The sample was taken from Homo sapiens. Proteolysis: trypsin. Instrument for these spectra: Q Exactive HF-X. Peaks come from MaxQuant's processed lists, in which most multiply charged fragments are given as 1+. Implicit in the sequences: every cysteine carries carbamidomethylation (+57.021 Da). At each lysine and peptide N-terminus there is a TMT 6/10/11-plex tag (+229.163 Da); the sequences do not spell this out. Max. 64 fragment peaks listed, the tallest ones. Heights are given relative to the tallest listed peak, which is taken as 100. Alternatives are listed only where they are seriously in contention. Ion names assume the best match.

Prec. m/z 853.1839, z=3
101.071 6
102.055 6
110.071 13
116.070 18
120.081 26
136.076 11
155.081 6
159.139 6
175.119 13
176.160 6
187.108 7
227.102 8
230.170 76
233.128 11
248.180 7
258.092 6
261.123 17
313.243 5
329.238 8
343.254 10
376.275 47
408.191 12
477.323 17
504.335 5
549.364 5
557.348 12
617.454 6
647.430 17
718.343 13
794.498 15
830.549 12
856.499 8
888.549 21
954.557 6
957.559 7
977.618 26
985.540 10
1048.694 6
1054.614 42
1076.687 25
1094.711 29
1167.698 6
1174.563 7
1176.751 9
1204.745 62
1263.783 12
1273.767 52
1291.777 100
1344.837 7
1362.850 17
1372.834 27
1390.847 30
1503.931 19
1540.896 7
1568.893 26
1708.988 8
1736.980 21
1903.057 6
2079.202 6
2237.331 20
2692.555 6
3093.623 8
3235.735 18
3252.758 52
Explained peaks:
376.275 → y(1)
477.323 → y(2)
647.430 → y(4)
794.498 → y(5)
957.559 → y(6)
1054.614 → y(7)
1167.698 → y(8)
830.549 → b(4)
977.618 → b(5)
1076.687 → b(6)
1204.745 → b(7)
1291.777 → b(8)
1390.847 → b(9)
1503.931 → b(10)
1273.767 → b(8)-H2O
1372.834 → b(9)-H2O
1048.694 → a(6)
1176.751 → a(7)
1263.783 → a(8)
1362.850 → a(9)
187.108 → internal SV
233.128 → internal PY-CO
261.123 → internal PY
408.191 → internal PYF
101.071 → Imm-Q
120.081 → Imm-F
136.076 → Imm-Y
230.170 → whole tag
Leading candidate: SKGVFVQSVLPYFVATK
Assignment confidence: 99%
Alternatives: none close
Mods: only the fixed ones
Chemical formula: C114[13C]12H200N23[15N]3O29
Theoretical neutral mass: 2556.5288 Da
Bond coverage: 12 of 16
Organism: Homo sapiens
Stretches of unproven order: S1-V4, V14-A15